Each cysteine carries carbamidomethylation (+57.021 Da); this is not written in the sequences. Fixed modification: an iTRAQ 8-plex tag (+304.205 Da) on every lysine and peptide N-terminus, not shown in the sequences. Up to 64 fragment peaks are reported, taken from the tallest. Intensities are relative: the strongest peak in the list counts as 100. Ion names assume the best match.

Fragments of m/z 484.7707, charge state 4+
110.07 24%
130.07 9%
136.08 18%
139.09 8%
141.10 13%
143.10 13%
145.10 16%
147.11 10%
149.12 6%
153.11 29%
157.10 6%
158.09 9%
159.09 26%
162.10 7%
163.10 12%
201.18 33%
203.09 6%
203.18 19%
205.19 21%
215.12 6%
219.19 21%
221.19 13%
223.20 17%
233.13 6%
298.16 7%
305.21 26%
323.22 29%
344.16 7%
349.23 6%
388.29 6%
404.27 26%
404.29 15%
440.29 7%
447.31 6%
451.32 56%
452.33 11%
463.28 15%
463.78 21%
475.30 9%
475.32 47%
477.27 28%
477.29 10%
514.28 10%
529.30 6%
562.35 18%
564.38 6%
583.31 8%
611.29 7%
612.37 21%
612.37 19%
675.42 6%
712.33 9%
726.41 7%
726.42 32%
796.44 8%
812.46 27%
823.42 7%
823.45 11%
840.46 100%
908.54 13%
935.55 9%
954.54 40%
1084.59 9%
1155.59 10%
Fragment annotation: 451.32 (y1); 404.29 (b1); 475.32 (b2); 612.37 (b3); 726.42 (b4); 840.46 (b5); 477.29 (b6^2); 1084.59 (b7); 562.35 (y2-NH3); 823.45 (b5-NH3); 935.55 (b6-H2O); 110.07 (immonium H)
Assignment: VAHNNLMAMAQK
Match probability: 99%
Modifications: only the fixed ones
Formula: C69[13C]14H142N24[15N]2O22S2
Precursor mass error: -5.5 ppm
Share of listed intensity explained: 33%
Cleavages seen: 8 of 11
Species: Felis catus
Precursor neutral mass: 1935.054 Da

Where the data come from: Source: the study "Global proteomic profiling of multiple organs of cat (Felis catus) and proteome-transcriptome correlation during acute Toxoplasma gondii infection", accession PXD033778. Origin (species): Felis catus. Experimental condition: time: 7 days post-infection. Digestion enzyme: trypsin. Recorded on TripleTOF 5600.